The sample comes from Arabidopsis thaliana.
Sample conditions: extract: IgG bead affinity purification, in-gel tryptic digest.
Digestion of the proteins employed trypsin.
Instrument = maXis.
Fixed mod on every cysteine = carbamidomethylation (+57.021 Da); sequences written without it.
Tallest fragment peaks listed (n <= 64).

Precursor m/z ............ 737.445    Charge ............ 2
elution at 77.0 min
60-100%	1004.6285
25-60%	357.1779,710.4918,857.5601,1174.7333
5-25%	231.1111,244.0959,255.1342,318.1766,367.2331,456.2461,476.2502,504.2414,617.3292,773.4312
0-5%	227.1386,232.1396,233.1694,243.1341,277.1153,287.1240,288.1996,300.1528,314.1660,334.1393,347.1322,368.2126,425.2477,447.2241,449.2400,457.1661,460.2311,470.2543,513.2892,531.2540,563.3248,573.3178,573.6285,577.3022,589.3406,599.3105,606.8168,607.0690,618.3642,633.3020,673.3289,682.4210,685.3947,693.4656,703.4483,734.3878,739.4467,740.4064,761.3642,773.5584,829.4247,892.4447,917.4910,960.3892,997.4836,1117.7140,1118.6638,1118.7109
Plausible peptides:
* GEIGIFFPIIVLR (0.99)
Mods: none
Molecular formula: C73H116N16O16
Theoretical neutral mass: 1472.8755 Da
Fragment assignments: 288.1996 is y2 | 710.4918 is y6 | 857.5601 is y7 | 1004.6285 is y8 | 1117.7140 is y9 | 1174.7333 is y10 | 300.1528 is b3 | 357.1779 is b4 | 617.3292 is b6 | 693.4656 is y6-NH3 | 243.1341 is int EI | 1118.7109 is y9+i